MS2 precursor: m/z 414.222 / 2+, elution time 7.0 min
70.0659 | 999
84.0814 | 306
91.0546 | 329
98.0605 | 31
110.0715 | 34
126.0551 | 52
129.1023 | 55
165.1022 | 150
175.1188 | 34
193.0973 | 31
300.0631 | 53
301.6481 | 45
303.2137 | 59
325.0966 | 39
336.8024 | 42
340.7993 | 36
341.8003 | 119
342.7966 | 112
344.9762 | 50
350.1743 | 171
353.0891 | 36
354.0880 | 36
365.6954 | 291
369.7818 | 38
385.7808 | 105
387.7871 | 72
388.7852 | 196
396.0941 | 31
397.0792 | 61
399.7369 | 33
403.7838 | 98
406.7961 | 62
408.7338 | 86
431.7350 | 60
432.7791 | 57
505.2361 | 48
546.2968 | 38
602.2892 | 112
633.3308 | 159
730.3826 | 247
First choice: PPSQDRK
Confidence: highly likely
Molecular formula: C34H58N12O12 | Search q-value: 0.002 | Taxon: Homo sapiens | Neutral mass: 826.429 Da
Peaks accounted for:
70.0659 | 999 (P immonium)
84.0814 | 306 (K-NH3 immonium)
91.0546 | 329 (?)
98.0605 | 31 (?)
110.0715 | 34 (?)
126.0551 | 52 (?)
129.1023 | 55 (y1-H2O)
165.1022 | 150 (?)
175.1188 | 34 (?)
193.0973 | 31 (?)
300.0631 | 53 (?)
301.6481 | 45 (?)
303.2137 | 59 (y2)
325.0966 | 39 (?)
336.8024 | 42 (?)
340.7993 | 36 (?)
341.8003 | 119 (?)
342.7966 | 112 (?)
344.9762 | 50 (?)
350.1743 | 171 (?)
353.0891 | 36 (?)
354.0880 | 36 (?)
365.6954 | 291 (y6++)
369.7818 | 38 (?)
385.7808 | 105 (?)
387.7871 | 72 (?)
388.7852 | 196 (?)
396.0941 | 31 (?)
397.0792 | 61 (?)
399.7369 | 33 (?)
403.7838 | 98 (?)
406.7961 | 62 (?)
408.7338 | 86 (?)
431.7350 | 60 (?)
432.7791 | 57 (?)
505.2361 | 48 (?)
546.2968 | 38 (y4)
602.2892 | 112 (?)
633.3308 | 159 (y5)
730.3826 | 247 (y6)

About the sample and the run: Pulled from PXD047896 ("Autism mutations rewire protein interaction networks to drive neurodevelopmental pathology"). The sample material stems from Homo sapiens. Conditions of this sample: method: Orbitrap Fusion Lumos, label-free. Enzymatic digestion was performed using trypsin. Fragmented using HCD.